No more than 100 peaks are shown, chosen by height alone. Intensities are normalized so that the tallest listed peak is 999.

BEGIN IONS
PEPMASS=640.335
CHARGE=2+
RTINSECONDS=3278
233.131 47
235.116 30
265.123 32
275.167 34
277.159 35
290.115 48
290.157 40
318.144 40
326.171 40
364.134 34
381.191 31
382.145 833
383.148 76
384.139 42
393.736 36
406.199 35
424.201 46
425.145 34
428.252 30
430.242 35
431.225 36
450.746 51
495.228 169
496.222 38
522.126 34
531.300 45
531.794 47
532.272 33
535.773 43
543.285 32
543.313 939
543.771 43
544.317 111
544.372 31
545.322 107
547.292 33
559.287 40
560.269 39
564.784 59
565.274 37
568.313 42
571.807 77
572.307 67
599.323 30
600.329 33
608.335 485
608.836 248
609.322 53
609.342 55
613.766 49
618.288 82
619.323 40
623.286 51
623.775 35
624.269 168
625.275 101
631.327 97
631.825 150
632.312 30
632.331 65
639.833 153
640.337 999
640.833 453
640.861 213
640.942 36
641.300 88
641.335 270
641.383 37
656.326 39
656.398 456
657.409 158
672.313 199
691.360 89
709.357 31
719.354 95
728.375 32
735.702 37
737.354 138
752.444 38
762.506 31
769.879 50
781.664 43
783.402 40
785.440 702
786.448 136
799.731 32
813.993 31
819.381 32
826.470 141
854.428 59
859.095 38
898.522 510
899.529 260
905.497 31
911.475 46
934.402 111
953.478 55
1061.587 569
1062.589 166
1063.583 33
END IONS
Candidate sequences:
  M(+15.99)AYLQ(+0.98)IPDIAK [99%]
Mods: oxidation on M1 and deamidation on Q5
Chemical formula: C58H94N12O18S
Intensity explained: 64%
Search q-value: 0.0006
Source protein: Calcium-activated chloride channel regulator 1 (CLCA1, F1MGZ5)
Protein positions: 550-560
Taxon: Bos taurus
Measured neutral mass: 1278.655 Da
Residues the ladder does not order: M1-A2, P7-K11
Assigned peaks: b3-CH4SO+ = 318.144, internal IPD = 326.171, b3-H2O+ = 364.134, b3+ = 382.145, b3+ M+1 = 383.148, internal YLQ(+0.98) = 406.199, y4-H2O+ = 428.252, b4+ = 495.228, y9++ = 531.300, y5+ = 543.313, y5+ M+1 = 544.317, b5-CH4SO+ = 560.269, precursor-CH4SO++ = 608.335, precursor-CH4SO++ M+1 = 608.836, precursor-CH4SO++ M+2 = 609.342, b5+ = 624.269, b5+ M+1 = 625.275, precursor-H2O++ = 631.327, precursor-NH3++ = 631.825, precursor-NH3++ M+1 = 632.331, precursor++ = 640.337, y6+ = 656.398, a6+ = 709.357, b6+ = 737.354, y7+ = 785.440, y7+ M+1 = 786.448, y8+ = 898.522, y8+ M+1 = 899.529, y9+ = 1061.587, y9+ M+1 = 1062.589, y9+ M+2 = 1063.583

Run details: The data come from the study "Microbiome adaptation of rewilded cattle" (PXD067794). Organism of origin: Bos taurus. Conditions of this sample: material: feces; setting: rewilded free-ranging herd, forest and coastal foraging; extract: microbial cell protein, in-gel tryptic digest. Cleavage enzyme: trypsin. The experiment used timsTOF Pro as its mass spectrometer.